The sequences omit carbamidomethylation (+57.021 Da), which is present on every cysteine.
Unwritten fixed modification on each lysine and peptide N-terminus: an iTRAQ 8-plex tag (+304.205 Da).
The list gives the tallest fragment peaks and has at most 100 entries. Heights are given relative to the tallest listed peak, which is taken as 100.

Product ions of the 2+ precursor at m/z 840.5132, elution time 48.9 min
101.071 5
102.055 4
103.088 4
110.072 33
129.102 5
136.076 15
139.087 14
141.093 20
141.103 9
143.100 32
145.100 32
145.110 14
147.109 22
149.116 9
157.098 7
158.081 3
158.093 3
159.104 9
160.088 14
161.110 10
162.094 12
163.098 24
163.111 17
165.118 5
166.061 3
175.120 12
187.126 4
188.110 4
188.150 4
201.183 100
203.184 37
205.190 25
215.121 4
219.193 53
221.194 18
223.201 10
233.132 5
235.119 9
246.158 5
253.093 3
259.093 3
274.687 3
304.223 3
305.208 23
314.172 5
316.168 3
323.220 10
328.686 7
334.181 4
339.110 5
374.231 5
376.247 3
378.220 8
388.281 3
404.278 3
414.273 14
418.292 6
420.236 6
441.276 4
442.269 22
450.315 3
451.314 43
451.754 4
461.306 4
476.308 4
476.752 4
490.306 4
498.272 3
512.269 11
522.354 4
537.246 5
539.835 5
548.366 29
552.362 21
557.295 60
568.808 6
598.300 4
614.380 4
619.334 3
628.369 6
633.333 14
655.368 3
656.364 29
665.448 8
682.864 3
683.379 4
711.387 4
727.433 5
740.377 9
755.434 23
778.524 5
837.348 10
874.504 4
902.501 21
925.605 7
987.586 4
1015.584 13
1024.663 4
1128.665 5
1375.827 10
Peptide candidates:
* HDVVFLITK (prob. 0.99)
Monoisotopic mass: 1679.0232 Da | Mass error: -6.7 ppm | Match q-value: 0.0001 | Source protein: Clathrin heavy chain 1 (CLTC, Q00610) | Observed mass: 1679.012 Da | Order taken from the database: none
Peak identities: 110.072 [imm(H)], 305.208 [whole tag], 314.172 [int(DVV)], 378.220 [b4++], 414.273 [a1+], 442.269 [b1+], 451.314 [y1+], 451.754 [b5++], 552.362 [y2+], 557.295 [b2+], 628.369 [a3+], 656.364 [b3+], 665.448 [y3+], 727.433 [a4+], 755.434 [b4+], 778.524 [y4+], 874.504 [a5+], 902.501 [b5+], 925.605 [y5+], 987.586 [a6+], 1015.584 [b6+], 1024.663 [y6+], 1128.665 [b7+]

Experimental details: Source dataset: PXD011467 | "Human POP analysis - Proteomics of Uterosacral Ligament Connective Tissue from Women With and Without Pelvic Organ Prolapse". The sample derives from Homo sapiens. Conditions of this sample: material: uterosacral ligament connective tissue. Enzyme used for proteolysis: trypsin. MS/MS acquired on Q Exactive.